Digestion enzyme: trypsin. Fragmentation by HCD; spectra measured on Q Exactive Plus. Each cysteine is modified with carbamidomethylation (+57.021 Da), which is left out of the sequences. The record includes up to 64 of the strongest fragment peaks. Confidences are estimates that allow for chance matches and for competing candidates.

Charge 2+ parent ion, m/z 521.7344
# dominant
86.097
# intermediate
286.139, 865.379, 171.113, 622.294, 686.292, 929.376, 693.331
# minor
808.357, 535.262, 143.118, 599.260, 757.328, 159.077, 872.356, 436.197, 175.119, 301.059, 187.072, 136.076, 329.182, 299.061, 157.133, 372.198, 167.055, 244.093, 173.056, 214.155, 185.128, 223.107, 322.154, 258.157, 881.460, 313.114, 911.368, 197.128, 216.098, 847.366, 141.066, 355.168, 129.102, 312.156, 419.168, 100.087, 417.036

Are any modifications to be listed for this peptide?
Yes, the peptide has oxidation on M8.

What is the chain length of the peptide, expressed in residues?
The peptide is 9 residues long.

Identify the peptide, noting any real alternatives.
1. LGDASYNM[Oxidation]R [99%]

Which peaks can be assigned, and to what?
[(86.097, "imm(L/I)"), (286.139, "b3"), (865.379, "y8-CH4SO"), (171.113, "b2"), (622.294, "y5-CH4SO"), (686.292, "y5"), (929.376, "y8"), (693.331, "y6-CH4SO"), (808.357, "y7-CH4SO"), (535.262, "y4-CH4SO"), (143.118, "a2"), (599.260, "y4"), (757.328, "y6"), (159.077, "int(AS)"), (872.356, "y7"), (436.197, "y3"), (175.119, "y1"), (187.072, "int(DA)"), (136.076, "imm(Y)"), (372.198, "y3-CH4SO"), (244.093, "int(GDA)"), (173.056, "int(GD)"), (322.154, "y2"), (258.157, "y2-CH4SO"), (911.368, "y8-H2O"), (141.066, "int(AS-H2O)"), (419.168, "y3-NH3")]

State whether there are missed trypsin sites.
No missed sites.